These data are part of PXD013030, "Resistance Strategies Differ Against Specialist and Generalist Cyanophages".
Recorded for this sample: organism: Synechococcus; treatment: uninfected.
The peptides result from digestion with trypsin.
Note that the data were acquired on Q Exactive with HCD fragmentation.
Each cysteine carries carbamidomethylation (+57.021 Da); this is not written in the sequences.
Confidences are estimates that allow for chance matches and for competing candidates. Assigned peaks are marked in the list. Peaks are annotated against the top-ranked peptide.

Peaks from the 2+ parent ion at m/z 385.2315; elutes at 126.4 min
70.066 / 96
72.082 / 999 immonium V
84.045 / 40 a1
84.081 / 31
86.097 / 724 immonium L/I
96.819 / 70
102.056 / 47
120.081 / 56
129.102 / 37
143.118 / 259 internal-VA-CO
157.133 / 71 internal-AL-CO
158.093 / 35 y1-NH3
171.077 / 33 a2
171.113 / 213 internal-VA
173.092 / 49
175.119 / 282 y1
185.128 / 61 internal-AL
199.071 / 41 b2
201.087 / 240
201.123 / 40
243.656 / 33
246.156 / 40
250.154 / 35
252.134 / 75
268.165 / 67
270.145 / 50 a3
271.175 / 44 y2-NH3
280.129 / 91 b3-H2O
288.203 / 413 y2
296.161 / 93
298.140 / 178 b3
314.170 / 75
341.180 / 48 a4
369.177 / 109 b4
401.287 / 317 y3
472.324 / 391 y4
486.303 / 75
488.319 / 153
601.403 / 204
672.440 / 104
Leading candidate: [-17.0265]-QSVALLR
Match probability: 99%
Modified residues: cyclisation to pyroglutamate on the N-terminus
Chemical formula: C34H60N10O10
Error: -1.2 ppm
Share of listed intensity explained: 73%
Bonds covered: 5 of 6
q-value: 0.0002
Neutral mass: 768.448 Da
Residues the ladder does not order: Q1-S2